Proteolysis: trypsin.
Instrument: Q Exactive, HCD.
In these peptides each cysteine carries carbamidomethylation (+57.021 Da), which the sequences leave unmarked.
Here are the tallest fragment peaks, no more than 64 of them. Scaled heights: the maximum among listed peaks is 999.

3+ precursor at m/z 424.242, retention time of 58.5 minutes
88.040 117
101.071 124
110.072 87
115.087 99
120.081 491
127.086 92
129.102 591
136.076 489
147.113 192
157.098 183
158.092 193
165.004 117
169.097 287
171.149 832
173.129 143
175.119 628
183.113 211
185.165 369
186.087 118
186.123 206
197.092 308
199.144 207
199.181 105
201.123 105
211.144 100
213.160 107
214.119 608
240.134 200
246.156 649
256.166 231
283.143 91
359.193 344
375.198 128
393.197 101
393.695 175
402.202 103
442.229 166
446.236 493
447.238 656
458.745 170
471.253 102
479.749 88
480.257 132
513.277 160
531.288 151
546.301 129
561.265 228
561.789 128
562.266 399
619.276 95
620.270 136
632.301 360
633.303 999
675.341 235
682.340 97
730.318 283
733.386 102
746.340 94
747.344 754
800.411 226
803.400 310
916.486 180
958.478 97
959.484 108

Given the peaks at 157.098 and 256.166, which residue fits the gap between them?
Gap of 99.068 observed, consistent with residue mass 99.068 for valine (V).

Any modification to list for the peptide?
No modification to report.

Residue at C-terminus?
Arginine, R.

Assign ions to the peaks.
y1 (175.119) | y5 (546.301) | y6 (675.341) | y7 (803.400) | y7(2+) (402.202) | y8 (916.486) | y8(2+) (458.745) | b2 (157.098) | b3 (256.166) | y1-NH3 (158.092) | y7-H2O(2+) (393.197) | y7-NH3(2+) (393.695) | a2 (129.102) | Q immonium (101.071)

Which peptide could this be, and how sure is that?
VGVVIQEGGKER
Assignment confidence: 0.99
Could also be: none

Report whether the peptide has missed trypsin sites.
1, after K10.

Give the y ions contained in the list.
y1, y5, y6, y7 and y8.